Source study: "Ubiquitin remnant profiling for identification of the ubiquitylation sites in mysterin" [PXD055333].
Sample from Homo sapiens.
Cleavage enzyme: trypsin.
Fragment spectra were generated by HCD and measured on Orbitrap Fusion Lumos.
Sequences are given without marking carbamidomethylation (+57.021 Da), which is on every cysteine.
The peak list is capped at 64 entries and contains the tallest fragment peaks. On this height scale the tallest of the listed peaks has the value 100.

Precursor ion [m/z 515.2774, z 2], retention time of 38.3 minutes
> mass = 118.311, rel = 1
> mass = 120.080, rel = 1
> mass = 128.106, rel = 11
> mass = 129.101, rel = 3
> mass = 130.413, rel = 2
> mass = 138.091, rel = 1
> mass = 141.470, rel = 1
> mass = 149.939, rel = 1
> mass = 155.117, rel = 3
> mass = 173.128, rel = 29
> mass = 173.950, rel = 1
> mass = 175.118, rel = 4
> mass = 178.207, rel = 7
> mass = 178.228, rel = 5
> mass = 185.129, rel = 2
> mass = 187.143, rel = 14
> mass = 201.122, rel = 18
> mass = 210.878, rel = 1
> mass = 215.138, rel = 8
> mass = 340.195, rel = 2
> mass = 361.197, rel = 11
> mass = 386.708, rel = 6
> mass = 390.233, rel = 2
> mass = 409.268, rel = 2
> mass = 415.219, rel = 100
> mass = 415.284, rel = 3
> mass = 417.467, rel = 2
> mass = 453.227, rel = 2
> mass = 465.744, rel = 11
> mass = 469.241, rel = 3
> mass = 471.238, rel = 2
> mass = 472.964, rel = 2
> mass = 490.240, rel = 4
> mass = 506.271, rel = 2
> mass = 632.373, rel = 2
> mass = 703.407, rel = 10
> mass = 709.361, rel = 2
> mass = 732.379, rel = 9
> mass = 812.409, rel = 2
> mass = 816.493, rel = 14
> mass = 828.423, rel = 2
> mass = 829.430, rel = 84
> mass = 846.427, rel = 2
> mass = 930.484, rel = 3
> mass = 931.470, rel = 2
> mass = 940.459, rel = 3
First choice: VTPK[GG]EWR
How sure: very high, 99%
Modified residues: a diglycine remnant of ubiquitin on K4; Elemental formula: C46H72N14O13; Theoretical neutral mass: 1028.5403 Da; Mass error: -0.1 ppm; Cleavages seen: 6 of 6; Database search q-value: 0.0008; Neutral mass: 1028.540 Da; Order not shown by the fragments: none
Assigned peaks: 173.128 a2+; 175.118 y1+; 201.122 b2+; 340.195 internal-PK[GG]; 361.197 y2+; 415.219 y5++; 465.744 y6++; 469.241 internal-PK[GG]E; 490.240 y3+; 506.271 prec-H2O++; 732.379 y4+; 812.409 y5-NH3+; 829.430 y5+; 930.484 y6+